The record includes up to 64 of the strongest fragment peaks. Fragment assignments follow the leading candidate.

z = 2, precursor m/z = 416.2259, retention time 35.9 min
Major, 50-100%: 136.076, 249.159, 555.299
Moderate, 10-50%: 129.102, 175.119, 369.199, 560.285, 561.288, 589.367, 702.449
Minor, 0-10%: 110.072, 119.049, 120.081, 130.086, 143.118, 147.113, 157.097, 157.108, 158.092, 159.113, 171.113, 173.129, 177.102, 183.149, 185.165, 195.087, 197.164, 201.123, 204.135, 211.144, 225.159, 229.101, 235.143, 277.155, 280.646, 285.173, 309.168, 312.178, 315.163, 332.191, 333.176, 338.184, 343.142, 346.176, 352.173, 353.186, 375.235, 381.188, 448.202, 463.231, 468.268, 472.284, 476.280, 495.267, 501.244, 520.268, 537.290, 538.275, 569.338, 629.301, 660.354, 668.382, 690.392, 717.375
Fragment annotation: [(175.119, "y1 +R"), (312.178, "y2 +H"), (369.199, "y3 +G"), (468.268, "y4 +V"), (555.299, "y5 +S"), (668.382, "y6 +I"), (277.155, "b2 +YI"), (157.108, "y1-H2O"), (158.092, "y1-NH3"), (352.173, "y3-NH3"), (537.290, "y5-H2O"), (538.275, "y5-NH3"), (346.176, "b3-H2O"), (249.159, "a2"), (129.102, "int(VG-CO)"), (157.097, "int(VG)"), (173.129, "int(IS-CO)"), (195.087, "int(GH)"), (201.123, "int(IS)"), (381.188, "int(SVGH)"), (110.072, "imm(H)"), (136.076, "imm(Y)")]
Assignment: YISVGHR
Probability: 99%
Modified residues: none; Chemical formula: C37H58N12O10; Error: -3.2 ppm; Protein: Endonuclease V (ENDOV, Q8N8Q3); Location: 208-214; Taxon: Homo sapiens; Observed mass: 830.437 Da; Residues whose order the peaks leave open: none

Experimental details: The sample is from Homo sapiens. Fragment ions were generated by HCD.